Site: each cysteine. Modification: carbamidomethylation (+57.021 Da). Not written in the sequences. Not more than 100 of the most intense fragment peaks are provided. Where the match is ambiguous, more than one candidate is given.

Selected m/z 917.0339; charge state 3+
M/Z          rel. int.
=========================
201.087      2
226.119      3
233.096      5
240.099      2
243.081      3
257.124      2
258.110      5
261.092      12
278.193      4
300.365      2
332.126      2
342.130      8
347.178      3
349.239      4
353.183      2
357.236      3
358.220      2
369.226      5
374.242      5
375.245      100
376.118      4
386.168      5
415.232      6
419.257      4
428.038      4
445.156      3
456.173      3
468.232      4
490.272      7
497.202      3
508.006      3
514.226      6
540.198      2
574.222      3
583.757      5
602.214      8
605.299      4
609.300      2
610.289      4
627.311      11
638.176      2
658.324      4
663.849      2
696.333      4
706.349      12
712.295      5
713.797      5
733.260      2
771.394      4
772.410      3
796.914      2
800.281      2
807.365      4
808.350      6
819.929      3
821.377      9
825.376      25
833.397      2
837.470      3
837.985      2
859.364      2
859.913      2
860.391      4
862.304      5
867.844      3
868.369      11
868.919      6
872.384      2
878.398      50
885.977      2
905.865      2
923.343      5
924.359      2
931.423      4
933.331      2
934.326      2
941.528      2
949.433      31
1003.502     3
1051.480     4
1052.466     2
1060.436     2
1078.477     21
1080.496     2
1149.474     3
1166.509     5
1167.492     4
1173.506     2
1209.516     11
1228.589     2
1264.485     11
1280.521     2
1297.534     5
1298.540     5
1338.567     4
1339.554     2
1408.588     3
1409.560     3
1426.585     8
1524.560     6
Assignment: AGEQQLS(ph)EPEDM(ox)EMEAGDTDDPPR(+6) - 0.45 / AGEQQLS(ph)EPEDMEM(ox)EAGDTDDPPR(+6) - 0.45
These differ only in where the modification sits.
Protein match: Ubiquitin carboxyl-terminal hydrolase 7 (USP7, Q93009); Location: 12-35; Neutral mass: 2748.080 Da
Identified fragments, taking the likeliest candidate: 201.087 int. EA; 233.096 int. EM-CO; 240.099 b3-H2O; 243.081 int. EM-H2O; 257.124 int. QQ; 258.110 b3; 261.092 int. EM; 278.193 y2; 332.126 int. MEA; 342.130 int. PED; 357.236 y3-H2O; 358.220 y3-NH3; 375.245 y3; 386.168 b4; 490.272 y4; 497.202 b5-NH3; 514.226 b5; 605.299 y5; 609.300 b6-H2O; 610.289 b6-NH3; 627.311 b6; 696.333 b7-H3PO4; 706.349 y6; 821.377 y7; 825.376 b8-H3PO4; 860.391 y8-H2O; 878.398 y8; 923.343 b8; 931.423 y9-H2O; 949.433 y9; 1051.480 b10-H3PO4; 1078.477 y10; 1166.509 b11-H3PO4; 1209.516 y11; 1264.485 b11; 1338.567 y12

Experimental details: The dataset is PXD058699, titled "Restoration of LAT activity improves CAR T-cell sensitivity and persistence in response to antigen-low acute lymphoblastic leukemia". Origin (species): Homo sapiens. Recorded for this sample: strain: Jurkat (CD22BBz CAR clone) co-incubated with NALM6; material: cells; time: 15 min co-incubation; extract: phosphopeptides (TiO2 and Fe-NTA enrichment); fraction: high pH fraction 6. Protease: trypsin. Mass spectrometer Q Exactive HF-X, fragmentation HCD.